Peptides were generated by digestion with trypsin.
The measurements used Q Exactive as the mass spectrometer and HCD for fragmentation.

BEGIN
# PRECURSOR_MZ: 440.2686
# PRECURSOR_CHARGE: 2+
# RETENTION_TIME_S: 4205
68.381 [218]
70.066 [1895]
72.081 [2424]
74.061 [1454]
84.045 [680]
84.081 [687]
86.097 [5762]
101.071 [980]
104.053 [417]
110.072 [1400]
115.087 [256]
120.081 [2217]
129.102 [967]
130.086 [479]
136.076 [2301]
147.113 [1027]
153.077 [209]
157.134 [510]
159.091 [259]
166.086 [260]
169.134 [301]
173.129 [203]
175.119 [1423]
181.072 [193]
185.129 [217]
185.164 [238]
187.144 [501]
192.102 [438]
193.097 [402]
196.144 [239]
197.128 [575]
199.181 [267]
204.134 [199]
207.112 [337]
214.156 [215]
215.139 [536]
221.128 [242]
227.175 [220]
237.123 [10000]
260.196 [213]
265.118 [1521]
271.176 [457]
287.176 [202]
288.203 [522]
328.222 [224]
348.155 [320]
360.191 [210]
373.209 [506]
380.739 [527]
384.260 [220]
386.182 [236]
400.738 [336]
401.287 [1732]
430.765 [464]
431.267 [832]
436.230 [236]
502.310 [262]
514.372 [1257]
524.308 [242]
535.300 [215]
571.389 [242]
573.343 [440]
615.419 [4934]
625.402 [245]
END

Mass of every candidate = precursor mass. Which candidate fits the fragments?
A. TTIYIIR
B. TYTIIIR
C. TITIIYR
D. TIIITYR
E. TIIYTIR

Best fit: B

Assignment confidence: high
Fragment assignments: 237.123 is a2, 86.097 is immonium L/I, 615.419 is y5, 136.076 is immonium Y, 401.287 is y3, 265.118 is b2, 74.061 is a1, 175.119 is y1, 514.372 is y4, 431.267 is p-18^2, 197.128 is internal TI-18, 215.139 is internal TI, 380.739 is y6-18^2, 288.203 is y2, 187.144 is internal TI-28, 271.176 is y2-17, 348.155 is b3-18, 199.181 is internal II-28, 328.222 is internal TII, 227.175 is internal II, 384.260 is y3-17